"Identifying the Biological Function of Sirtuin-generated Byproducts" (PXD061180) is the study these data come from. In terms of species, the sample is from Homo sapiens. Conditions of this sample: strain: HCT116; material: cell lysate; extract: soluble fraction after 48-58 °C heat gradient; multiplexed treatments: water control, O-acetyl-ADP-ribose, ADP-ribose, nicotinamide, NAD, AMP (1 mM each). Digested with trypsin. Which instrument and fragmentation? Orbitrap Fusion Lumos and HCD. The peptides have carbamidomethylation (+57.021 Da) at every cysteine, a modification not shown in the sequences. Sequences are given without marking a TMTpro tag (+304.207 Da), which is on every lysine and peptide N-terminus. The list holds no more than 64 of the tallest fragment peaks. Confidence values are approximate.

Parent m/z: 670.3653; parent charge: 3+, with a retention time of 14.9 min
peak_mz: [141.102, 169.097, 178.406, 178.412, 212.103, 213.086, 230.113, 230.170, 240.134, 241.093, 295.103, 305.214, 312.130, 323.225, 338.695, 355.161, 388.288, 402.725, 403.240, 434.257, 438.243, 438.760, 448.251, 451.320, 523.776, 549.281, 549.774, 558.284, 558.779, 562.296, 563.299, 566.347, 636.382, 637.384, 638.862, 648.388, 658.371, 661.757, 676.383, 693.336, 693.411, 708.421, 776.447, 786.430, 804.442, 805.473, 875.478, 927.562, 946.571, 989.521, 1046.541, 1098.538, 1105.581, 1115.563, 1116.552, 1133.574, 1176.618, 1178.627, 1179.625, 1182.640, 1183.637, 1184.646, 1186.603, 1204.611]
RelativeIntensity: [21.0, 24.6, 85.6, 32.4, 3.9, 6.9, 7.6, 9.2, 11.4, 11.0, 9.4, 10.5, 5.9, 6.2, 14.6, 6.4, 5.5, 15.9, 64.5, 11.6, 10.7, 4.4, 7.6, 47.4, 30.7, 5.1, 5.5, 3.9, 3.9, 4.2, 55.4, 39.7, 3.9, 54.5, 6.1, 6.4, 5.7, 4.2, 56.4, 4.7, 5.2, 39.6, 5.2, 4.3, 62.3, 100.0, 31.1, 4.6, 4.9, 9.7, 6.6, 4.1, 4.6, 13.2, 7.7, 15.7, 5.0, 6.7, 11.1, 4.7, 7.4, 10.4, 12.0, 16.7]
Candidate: EELQANGSAPAADK
Match probability: 0.99
Modifications: only the fixed ones; Molecular formula: C73[13C]14H143N19[15N]4O30; Precursor error: +0.9 ppm; Matched intensity: 67%; From protein: Myristoylated alanine-rich C-kinase substrate (MARCKS, P29966); Species: Homo sapiens; Residues whose order the peaks leave open: none
Explained peaks:
- int AP-CO, 141.102
- int AP, 169.097
- int APA, 240.134
- whole tag, 305.214
- int PAAD, 355.161
- y_5^2, 403.240
- b_1, 434.257
- y_6^2, 438.760
- y_1, 451.320
- b_2, 563.299
- y_2, 566.347
- y_3, 637.384
- a_3, 648.388
- b_3-H2O, 658.371
- b_3, 676.383
- y_4, 708.421
- a_4, 776.447
- b_4-H2O, 786.430
- b_4, 804.442
- y_5, 805.473
- b_5, 875.478
- b_6, 989.521
- b_7, 1046.541
- a_8, 1105.581
- b_8-H2O, 1115.563
- b_8-NH3, 1116.552
- b_8, 1133.574
- a_9, 1176.618
- b_9-H2O, 1186.603
- b_9, 1204.611